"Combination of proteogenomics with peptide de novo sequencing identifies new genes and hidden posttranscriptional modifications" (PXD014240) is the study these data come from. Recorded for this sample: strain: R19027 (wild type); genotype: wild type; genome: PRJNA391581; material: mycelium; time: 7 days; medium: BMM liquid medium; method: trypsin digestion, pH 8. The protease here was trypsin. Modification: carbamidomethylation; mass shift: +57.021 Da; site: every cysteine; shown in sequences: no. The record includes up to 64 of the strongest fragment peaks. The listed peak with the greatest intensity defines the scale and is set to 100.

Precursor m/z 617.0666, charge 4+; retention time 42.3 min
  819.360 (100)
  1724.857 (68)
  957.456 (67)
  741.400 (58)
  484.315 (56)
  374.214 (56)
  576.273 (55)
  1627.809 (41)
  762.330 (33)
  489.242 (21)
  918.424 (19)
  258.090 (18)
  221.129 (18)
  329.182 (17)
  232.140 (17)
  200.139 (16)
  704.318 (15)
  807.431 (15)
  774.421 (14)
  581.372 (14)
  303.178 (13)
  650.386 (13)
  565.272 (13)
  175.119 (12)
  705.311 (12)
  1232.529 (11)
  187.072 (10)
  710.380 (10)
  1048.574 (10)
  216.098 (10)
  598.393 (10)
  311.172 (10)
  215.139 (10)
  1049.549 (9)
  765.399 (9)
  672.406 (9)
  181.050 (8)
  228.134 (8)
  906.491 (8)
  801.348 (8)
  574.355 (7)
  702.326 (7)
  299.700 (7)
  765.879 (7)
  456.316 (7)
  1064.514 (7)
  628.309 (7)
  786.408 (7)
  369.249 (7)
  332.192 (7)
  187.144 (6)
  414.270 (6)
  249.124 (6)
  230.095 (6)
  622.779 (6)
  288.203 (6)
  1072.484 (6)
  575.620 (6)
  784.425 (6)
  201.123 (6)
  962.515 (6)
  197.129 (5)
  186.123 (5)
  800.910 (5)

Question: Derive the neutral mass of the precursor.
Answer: Taking the proton mass 1.00728 off the m/z and then multiplying by 4 gives 2464.237 Da.

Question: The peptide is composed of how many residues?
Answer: Its length is 24 residues.

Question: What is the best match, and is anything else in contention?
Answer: KLEIPCPPLGKGEQVGGESDAGAR - high, 99%

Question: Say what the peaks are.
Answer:
175.119  y1
303.178  y3
374.214  y4
489.242  y5
576.273  y6
705.311  y7
762.330  y8
819.360  y9
918.424  y10
1232.529  y13
765.879  y16++
1627.809  y17
1724.857  y18
575.620  y18+++
484.315  b4
581.372  b5
741.400  b6
1048.574  b9
710.380  b13++
774.421  b14++
801.348  y9-H2O
765.399  b14-H2O++
456.316  a4
186.123  int. GK
187.072  int. GE
200.139  int. QV-CO
228.134  int. QV
230.095  int. PC-CO
258.090  int. PC